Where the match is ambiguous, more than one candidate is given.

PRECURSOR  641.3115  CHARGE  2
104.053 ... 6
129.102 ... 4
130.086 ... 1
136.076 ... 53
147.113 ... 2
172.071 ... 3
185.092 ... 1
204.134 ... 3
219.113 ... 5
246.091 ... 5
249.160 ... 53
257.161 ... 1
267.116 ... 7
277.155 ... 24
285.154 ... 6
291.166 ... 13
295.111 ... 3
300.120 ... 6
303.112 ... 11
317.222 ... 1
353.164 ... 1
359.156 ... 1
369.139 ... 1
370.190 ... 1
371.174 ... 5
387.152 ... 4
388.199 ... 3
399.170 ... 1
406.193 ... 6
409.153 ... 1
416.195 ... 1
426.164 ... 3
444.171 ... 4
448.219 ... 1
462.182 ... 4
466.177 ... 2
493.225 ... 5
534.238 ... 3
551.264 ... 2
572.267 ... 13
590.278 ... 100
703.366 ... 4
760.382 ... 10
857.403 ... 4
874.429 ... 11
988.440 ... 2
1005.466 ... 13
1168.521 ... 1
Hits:
- IYMNGIPSDSGK	99%
Precursor mass error: +1.1 ppm; Backbone bonds with an ion: 11 of 11; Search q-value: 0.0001; Observed mass: 1280.608 Da; Order not fixed by the main ion series: none
Peak identities: Imm-M at 104.05 | y1-H2O at 129.10 | y1-NH3 at 130.09 | Imm-Y at 136.08 | y1 at 147.11 | int NG at 172.07 | int PS at 185.09 | y2 at 204.13 | int MN at 246.09 | a2 at 249.16 | int YM-CO at 267.12 | b2 at 277.16 | int NGI at 285.15 | y3 at 291.17 | int YM at 295.11 | int PSD at 300.12 | int MNG at 303.11 | int PSDS at 387.15 | y4 at 406.19 | int YMN at 409.15 | int MNGI at 416.20 | int PSDSG at 444.17 | int YMNG at 466.18 | y5 at 493.23 | y6-H2O at 572.27 | y6 at 590.28 | y7 at 703.37 | y8 at 760.38 | y9-NH3 at 857.40 | y9 at 874.43 | y10-NH3 at 988.44 | y10 at 1005.47 | y11 at 1168.52

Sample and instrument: In terms of species, the sample is from Dreissena polymorpha. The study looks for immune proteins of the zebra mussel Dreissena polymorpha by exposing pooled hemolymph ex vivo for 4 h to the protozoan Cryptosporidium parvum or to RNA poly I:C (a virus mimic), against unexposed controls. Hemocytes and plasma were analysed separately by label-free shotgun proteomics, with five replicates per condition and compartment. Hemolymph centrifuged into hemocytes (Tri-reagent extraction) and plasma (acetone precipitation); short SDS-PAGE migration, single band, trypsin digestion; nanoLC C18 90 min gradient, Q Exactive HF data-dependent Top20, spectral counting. Proteolysis: trypsin. Analysis was carried out on Q Exactive HF.